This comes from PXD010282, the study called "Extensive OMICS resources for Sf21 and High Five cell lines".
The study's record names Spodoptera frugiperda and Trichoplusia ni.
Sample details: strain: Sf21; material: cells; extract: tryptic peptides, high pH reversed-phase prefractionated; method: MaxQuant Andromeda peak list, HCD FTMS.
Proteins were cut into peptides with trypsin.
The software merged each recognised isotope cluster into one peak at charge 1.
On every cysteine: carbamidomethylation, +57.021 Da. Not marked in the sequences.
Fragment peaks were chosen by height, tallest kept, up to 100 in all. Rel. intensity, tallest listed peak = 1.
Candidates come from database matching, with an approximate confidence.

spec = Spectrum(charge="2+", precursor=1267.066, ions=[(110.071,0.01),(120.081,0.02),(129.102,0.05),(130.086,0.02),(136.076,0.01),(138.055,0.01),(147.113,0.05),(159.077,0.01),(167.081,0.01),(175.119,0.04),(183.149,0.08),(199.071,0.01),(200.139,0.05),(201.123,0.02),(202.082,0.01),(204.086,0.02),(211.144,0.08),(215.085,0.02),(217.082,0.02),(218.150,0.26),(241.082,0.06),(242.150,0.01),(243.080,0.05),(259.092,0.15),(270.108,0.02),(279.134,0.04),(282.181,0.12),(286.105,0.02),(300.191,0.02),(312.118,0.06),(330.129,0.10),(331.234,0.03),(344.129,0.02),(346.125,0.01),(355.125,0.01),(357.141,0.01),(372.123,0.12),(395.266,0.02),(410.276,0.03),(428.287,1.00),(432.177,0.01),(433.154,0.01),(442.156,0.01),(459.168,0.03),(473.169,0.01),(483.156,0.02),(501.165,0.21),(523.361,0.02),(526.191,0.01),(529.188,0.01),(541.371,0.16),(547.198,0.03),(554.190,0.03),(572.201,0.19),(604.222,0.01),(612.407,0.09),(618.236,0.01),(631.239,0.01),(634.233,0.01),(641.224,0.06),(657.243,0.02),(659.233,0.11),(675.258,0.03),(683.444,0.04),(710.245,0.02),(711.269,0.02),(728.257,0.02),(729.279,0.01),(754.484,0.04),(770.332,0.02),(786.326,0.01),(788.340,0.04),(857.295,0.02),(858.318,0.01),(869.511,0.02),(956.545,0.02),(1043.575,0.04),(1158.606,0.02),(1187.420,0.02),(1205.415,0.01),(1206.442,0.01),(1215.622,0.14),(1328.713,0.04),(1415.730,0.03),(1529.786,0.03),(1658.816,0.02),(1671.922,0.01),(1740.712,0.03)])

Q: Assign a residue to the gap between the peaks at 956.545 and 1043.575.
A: The observed gap, 87.030, agrees with the residue mass of serine (S), 87.032.

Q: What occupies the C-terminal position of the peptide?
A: Lysine, i.e. K.

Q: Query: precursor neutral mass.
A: 2532.117 Da, where the mass equals 2 times (m/z − 1.00728).

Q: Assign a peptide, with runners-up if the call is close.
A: (pyro)-QMEEASSEENSLGDSSDAAALPIAK
ID confidence: very high

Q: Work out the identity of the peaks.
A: y1-18 at 129.102, y1-17 at 130.086, y1 at 147.113, int AS at 159.077, int LP-28 at 183.149, int SE-18 at 199.071, y2-18 at 200.139, y2-17 at 201.123, int NS at 202.082, int LP at 211.144, a2 at 215.085, int SE at 217.082, y2 at 218.150, int EE-18 at 241.082, b2 at 243.080, int EE at 259.092, int ALP at 282.181, int EEA-18 at 312.118, int EEA at 330.129, y3 at 331.234, a3 at 344.129, int SEE at 346.125, b3 at 372.123, int ALPI at 395.266, y4-18 at 410.276, y4 at 428.287, int SSEE at 433.154, a4 at 473.169, b4-18 at 483.156, b4 at 501.165, y5 at 541.371, b5-18 at 554.190, b5 at 572.201, y6 at 612.407, a6 at 631.239, b6-18 at 641.224, b6 at 659.233, y7 at 683.444, b7-18 at 728.257, y8 at 754.484, b8-18 at 857.295, y9 at 869.511, y10 at 956.545, y11 at 1043.575, y12 at 1158.606, b11-18 at 1187.420, y13 at 1215.622, y14 at 1328.713, y15 at 1415.730, y16 at 1529.786, y17 at 1658.816

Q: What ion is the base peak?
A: The identity of the m/z 428.287 peak is y4: the last 4 residues (PIAK), charge 1+.

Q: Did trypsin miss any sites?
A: Missed cleavages: none.

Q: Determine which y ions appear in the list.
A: y1, y2, y3, y4, y5, y6, y7, y8, y9, y10, y11, y12, y13, y14, y15, y16 and y17.